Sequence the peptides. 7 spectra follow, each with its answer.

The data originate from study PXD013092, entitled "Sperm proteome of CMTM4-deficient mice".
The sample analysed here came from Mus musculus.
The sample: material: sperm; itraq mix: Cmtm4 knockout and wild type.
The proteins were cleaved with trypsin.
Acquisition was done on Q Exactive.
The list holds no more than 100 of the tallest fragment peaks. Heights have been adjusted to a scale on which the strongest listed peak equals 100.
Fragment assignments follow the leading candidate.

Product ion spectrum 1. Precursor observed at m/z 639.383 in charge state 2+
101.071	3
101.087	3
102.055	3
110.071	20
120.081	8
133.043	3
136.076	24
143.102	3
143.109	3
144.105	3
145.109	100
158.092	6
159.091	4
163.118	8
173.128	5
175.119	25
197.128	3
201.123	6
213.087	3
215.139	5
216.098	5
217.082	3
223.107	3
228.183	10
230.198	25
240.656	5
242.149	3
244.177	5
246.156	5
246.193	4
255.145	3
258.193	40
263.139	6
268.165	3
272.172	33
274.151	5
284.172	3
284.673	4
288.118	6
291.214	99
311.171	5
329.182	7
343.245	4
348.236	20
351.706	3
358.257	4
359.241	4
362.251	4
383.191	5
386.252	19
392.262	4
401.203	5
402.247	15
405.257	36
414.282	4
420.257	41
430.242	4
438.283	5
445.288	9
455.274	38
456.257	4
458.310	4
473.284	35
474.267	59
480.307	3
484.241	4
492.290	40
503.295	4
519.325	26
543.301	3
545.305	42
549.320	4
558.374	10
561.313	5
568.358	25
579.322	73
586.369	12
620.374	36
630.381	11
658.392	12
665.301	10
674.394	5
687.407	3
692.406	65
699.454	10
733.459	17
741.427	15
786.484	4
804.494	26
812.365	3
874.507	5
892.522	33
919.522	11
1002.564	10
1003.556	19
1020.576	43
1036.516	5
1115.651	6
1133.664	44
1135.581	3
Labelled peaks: y1 +K[iTRAQ4plex] at 291.214 | y2 +E at 420.257 | y3 +V at 519.325 | y4 +T at 620.374 | y5 +L at 733.459 | y6 +A at 804.494 | y7 +D at 919.522 | y8 +T at 1020.576 | b1 +[iTRAQ4plex]-L at 258.193 | b2 +T at 359.241 | b3 +D at 474.267 | b4 +A at 545.305 | b5 +L at 658.392 | y2-H2O at 402.247 | y6-H2O at 786.484 | y8-H2O at 1002.564 | b3-H2O at 456.257 | b6-H2O at 741.427 | a1 at 230.198 | precursor-H2O++ at 630.381 | internal TDA at 288.118 | internal TDAL at 401.203 | imm(E) at 102.055 | cleaved tag at 145.109
Top hit: [iTRAQ4plex]-LTDALTVEK[iTRAQ4plex]
Confidence: 0.99
Elemental formula: C51[13C]6H100N12[15N]2O18
Source protein: Cilia- and flagella- associated protein 210 (Cfap210, A0JLY1)
Location: 453-461
Order taken from the database: none
Probably mixed in: [iTRAQ4plex]-IQSILSSGGK[iTRAQ4plex] (2+, m/z 639.39): y2 at 348.236 | b2 at 386.252 | y3 at 405.257 | b3 at 473.284 | y4 at 492.290 | y5 at 579.322 | b4 at 586.369 | y6 at 692.406 | b5 at 699.454 | y8 at 892.522

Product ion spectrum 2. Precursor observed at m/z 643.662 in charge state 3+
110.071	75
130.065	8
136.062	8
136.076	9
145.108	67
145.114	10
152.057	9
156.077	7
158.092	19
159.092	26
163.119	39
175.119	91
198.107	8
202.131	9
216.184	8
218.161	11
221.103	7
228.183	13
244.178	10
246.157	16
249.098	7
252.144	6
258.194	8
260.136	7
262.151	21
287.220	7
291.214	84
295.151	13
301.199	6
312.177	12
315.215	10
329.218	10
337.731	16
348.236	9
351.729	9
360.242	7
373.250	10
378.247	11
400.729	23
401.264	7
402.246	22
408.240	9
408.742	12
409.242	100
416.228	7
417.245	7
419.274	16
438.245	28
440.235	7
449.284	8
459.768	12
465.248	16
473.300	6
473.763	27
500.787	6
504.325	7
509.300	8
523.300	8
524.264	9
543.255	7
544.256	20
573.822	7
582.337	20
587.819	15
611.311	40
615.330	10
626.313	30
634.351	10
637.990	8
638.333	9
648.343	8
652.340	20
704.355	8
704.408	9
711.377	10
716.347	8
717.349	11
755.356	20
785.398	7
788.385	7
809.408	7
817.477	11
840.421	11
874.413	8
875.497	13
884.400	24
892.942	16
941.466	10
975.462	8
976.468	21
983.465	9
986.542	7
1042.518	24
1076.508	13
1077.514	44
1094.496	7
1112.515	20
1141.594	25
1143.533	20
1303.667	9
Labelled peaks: y1 +R at 175.119 | y2 +H at 312.177 | y3 +Q at 440.235 | y4 +W at 626.313 | y5 +E at 755.356 | y6 +E at 884.400 | y7 +V at 983.465 | y8 +E at 1112.515 | b3++ +[iTRAQ4plex]-RK[iTRAQ4plex]E at 351.729 | b4 +D at 817.477 | b4++ at 409.242 | b5++ +E at 473.763 | b6++ +V at 523.300 | b7++ +E at 587.819 | b8 +E at 1303.667 | b8++ at 652.340 | b10++ +WQ at 809.408 | y1-NH3 at 158.092 | y2-NH3 at 295.151 | y8-H2O at 1094.496 | b4-NH3++ at 400.729 | b5-NH3++ at 465.248 | precursor-NH3+++ at 637.990 | imm(H) at 110.071 | imm(W) at 159.092 | cleaved tag at 145.108
Top hit: [iTRAQ4plex]-RK[iTRAQ4plex]EDEVEEWQHR
Confidence: 0.99
Elemental formula: C77[13C]6H129N25[15N]2O26
Source protein: Ezrin (Ezr, P26040)
Location: 437-448
Order taken from the database: R1-E3

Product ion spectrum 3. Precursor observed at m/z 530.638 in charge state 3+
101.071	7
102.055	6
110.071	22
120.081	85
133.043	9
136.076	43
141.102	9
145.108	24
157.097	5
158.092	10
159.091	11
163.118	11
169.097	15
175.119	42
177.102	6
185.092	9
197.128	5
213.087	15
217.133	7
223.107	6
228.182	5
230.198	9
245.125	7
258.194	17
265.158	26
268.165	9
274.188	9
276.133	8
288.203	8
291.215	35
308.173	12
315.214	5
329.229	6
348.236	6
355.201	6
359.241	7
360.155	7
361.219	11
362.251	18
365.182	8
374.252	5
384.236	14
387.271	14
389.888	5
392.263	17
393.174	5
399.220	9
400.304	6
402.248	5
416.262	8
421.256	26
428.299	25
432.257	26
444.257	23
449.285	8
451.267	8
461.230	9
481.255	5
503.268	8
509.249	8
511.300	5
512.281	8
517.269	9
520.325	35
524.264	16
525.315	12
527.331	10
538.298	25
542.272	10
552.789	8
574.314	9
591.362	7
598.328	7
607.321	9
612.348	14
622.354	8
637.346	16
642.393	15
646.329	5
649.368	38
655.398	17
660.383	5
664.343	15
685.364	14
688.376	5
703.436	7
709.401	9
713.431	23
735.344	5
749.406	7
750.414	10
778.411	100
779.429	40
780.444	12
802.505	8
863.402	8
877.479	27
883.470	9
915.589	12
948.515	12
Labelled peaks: y1 +R at 175.119 | y3 +VS at 361.219 | y4 +A at 432.257 | y5++ +P at 265.158 | y6 +L at 642.393 | y7 +A at 713.431 | b1 +[iTRAQ4plex]-Y at 308.173 | b2 +L at 421.256 | b3 +V at 520.325 | b4 +E at 649.368 | b5 +E at 778.411 | b6 +V at 877.479 | b7 +A at 948.515 | y1-NH3 at 158.092 | y2-NH3 at 245.125 | y5-H2O at 511.300 | y5-NH3 at 512.281 | a5 at 750.414 | internal PAV at 268.165 | imm(E) at 102.055 | imm(Y) at 136.076 | cleaved tag at 145.108
Top hit: [iTRAQ4plex]-YLVEEVALPAVSR
Confidence: 0.99
Elemental formula: C70[13C]3H120N17[15N]O21
Source protein: Espin (Espn, Q9ET47)
Location: 54-66
Order taken from the database: V11-S12

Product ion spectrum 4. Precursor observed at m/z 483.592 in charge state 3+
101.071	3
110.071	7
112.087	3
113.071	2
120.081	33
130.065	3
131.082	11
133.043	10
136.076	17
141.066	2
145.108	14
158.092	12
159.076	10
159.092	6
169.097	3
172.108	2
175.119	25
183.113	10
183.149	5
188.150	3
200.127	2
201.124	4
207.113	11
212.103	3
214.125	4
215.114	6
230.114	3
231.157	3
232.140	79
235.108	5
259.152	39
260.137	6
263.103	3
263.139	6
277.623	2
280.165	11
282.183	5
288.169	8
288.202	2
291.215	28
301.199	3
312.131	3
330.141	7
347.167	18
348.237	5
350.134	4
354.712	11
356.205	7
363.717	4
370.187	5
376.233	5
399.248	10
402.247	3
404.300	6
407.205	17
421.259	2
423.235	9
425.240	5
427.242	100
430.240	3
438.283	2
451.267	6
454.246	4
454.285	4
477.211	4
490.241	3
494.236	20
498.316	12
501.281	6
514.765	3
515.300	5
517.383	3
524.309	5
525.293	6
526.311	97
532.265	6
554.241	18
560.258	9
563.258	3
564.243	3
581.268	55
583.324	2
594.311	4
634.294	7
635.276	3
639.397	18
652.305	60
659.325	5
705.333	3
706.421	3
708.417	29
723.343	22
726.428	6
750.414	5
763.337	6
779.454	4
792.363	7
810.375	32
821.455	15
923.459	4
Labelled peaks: y1 +R at 175.119 | y2 +G at 232.140 | y3 +D at 347.167 | y4 +F at 494.236 | y5 +S at 581.268 | y6 +A at 652.305 | y7 +A at 723.343 | y8 +S at 810.375 | y9 +L at 923.459 | b1 +[iTRAQ4plex]-N at 259.152 | b2 +P at 356.205 | b3 +A at 427.242 | b4 +V at 526.311 | b5 +L at 639.397 | b6 +S at 726.428 | y1-NH3 at 158.092 | y2-NH3 at 215.114 | y3-NH3 at 330.141 | y4-NH3 at 477.211 | y5-H2O at 563.258 | y5-NH3 at 564.243 | y6-H2O at 634.294 | y6-NH3 at 635.276 | y7-H2O at 705.333 | y8-H2O at 792.363 | b6-H2O at 708.417 | b7-H2O at 779.454 | a1 at 231.157 | a3 at 399.248 | a4 at 498.316 | internal SA-CO at 131.082 | internal SA-H2O at 141.066 | internal SA at 159.076 | internal PA at 169.097 | internal LS-H2O at 183.113 | internal LS at 201.124 | internal SF-CO at 207.113 | internal SAA-H2O at 212.103 | internal SAA at 230.114 | internal SF at 235.108 | internal FD at 263.103 | internal SFD at 350.134 | imm(R-NH3) at 112.087 | imm(F) at 120.081 | cleaved tag at 145.108
Top hit: [iTRAQ4plex]-NPAVLSAASFDGR
Confidence: 0.99
Elemental formula: C60[13C]3H101N18[15N]O20
Source protein: Protein transport protein Sec31A (Sec31a, Q3UPL0)
Location: 315-327
Order taken from the database: none

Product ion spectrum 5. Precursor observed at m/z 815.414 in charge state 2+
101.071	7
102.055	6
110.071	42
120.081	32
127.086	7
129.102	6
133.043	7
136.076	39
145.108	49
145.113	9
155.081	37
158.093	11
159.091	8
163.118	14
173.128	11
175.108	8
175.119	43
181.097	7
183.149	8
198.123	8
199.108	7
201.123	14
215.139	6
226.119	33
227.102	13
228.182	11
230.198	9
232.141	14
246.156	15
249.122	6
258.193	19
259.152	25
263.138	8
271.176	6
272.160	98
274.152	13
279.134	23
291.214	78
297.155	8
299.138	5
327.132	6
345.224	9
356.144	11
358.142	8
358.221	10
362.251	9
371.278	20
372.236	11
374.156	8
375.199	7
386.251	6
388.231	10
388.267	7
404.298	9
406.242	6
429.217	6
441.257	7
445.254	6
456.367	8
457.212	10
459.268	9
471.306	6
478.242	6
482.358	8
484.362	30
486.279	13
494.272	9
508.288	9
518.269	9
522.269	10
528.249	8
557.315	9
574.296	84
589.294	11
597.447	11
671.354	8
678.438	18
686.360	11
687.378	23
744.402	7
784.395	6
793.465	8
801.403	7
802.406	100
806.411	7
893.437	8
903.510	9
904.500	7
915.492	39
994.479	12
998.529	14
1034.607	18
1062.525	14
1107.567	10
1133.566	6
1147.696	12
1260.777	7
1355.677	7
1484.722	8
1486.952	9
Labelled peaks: y2 +GV at 175.108 | y3 +P at 272.160 | b1 +[iTRAQ4plex]-N at 259.152 | b2 +L at 372.236 | b3 +S at 459.268 | b4 +D at 574.296 | b5 +I at 687.378 | b6 +D at 802.406 | b7 +L at 915.492 | b8 +M[Oxidation] at 1062.525 | b9 +A at 1133.566 | y11-CH4SO at 1107.567 | b3-H2O at 441.257 | b6-H2O at 784.395 | b8-CH4SO at 998.529 | precursor-H2O++ at 806.411 | internal APQ at 297.155 | internal LM[Oxidation]AP at 429.217 | imm(Q) at 101.071 | cleaved tag at 145.108
Top hit: [iTRAQ4plex]-NLSDIDLM[Oxidation]APQPGV
Confidence: 0.99
Elemental formula: C67[13C]3H116N17[15N]O24S
Source protein: Mitochondrial import receptor subunit TOM6 homolog (Tomm6, Q9CQN3)
Location: 61-74
Order taken from the database: P10-Q11, G13-V14

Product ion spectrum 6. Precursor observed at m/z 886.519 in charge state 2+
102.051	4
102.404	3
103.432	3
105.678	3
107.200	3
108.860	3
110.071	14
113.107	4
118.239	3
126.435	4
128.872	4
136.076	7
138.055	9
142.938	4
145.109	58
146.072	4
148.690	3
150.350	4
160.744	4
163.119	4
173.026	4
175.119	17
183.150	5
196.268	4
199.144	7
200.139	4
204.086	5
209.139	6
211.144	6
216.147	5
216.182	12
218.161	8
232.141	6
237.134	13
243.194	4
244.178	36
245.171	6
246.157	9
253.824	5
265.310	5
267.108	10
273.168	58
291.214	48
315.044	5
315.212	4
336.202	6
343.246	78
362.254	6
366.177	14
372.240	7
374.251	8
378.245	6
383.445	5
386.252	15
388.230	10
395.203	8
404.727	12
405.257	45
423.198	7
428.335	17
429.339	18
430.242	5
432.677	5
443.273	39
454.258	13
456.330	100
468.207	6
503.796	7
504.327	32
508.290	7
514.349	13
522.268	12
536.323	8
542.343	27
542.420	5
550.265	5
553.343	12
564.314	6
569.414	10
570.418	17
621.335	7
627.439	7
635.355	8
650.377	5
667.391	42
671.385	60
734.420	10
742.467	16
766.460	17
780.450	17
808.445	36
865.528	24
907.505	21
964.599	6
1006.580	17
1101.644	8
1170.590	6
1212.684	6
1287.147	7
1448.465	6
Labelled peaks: y1 +K[iTRAQ4plex] at 291.214 | y2 +N at 405.257 | y3 +V at 504.327 | y4 +Y at 667.391 | y5 +V at 766.460 | y6 +V at 865.528 | y7 +V at 964.599 | y8 +H at 1101.644 | b1 +[iTRAQ4plex]-Q at 273.168 | b2 +I at 386.252 | b3 +G at 443.273 | b4 +V at 542.343 | b5 +E at 671.385 | b6 +H at 808.445 | b6++ at 404.727 | b7 +V at 907.505 | b7++ at 454.258 | b8 +V at 1006.580 | b8++ at 503.796 | y2-NH3 at 388.230 | y9-H2O at 1212.684 | a1 at 245.171 | a4 at 514.349 | a6 at 780.450 | internal VV at 199.144 | internal HV-CO at 209.139 | internal HV at 237.134 | internal EH at 267.108 | internal HVV at 336.202 | internal VEH at 366.177 | internal GVEH at 423.198 | imm(H) at 110.071 | imm(Y) at 136.076 | cleaved tag at 145.109
Top hit: [iTRAQ4plex]-QIGVEHVVVYVNK[iTRAQ4plex]
Confidence: 0.99
Elemental formula: C76[13C]6H134N20[15N]2O21
Source protein: Elongation factor Tu, mitochondrial (Tufm, Q8BFR5)
Location: 170-182
Order taken from the database: none

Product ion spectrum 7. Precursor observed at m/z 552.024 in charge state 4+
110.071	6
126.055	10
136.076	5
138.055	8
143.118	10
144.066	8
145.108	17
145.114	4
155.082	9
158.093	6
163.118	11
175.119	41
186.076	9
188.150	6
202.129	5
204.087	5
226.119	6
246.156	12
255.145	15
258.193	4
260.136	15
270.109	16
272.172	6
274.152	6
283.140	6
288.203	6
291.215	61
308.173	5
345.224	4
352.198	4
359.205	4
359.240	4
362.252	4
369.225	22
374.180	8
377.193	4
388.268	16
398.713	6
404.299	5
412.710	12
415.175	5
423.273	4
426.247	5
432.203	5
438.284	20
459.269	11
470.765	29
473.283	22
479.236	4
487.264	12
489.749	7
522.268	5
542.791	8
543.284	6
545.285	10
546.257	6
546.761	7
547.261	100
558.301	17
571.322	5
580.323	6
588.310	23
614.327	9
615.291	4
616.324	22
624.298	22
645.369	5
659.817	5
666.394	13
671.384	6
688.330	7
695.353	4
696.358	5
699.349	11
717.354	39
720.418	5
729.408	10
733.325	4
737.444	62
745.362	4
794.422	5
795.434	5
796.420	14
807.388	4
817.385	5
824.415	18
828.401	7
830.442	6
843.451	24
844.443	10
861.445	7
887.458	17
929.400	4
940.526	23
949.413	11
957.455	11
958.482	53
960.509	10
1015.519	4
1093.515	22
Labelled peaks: y1 +R at 175.119 | y2 +A at 246.156 | y3 +L at 359.240 | y4 +N at 473.283 | y5 +D at 588.310 | y6 +E at 717.354 | y7 +L at 830.442 | y8 +G at 887.458 | y10 +GA at 1015.519 | b4 at 696.358 | b5++ +G at 377.193 | b6 +A at 824.415 | b6++ at 412.710 | b8++ +PG at 489.749 | b9 +D at 1093.515 | b9++ at 547.261 | b11++ +PG at 624.298 | b12++ +A at 659.817 | b13++ +G at 688.330 | y1-NH3 at 158.093 | y6-H2O at 699.349 | b6-NH3 at 807.388 | b11-H2O++ at 615.291 | a6 at 796.420 | internal GAP at 226.119 | internal PGD at 270.109 | internal GAPG at 283.140 | imm(H) at 110.071 | cleaved tag at 145.108
Top hit: [iTRAQ4plex]-HREEGAPGDPGAGLEDNLAR
Confidence: 0.99
Elemental formula: C88[13C]3H145N30[15N]O33
Order taken from the database: H1-E4, P7-G8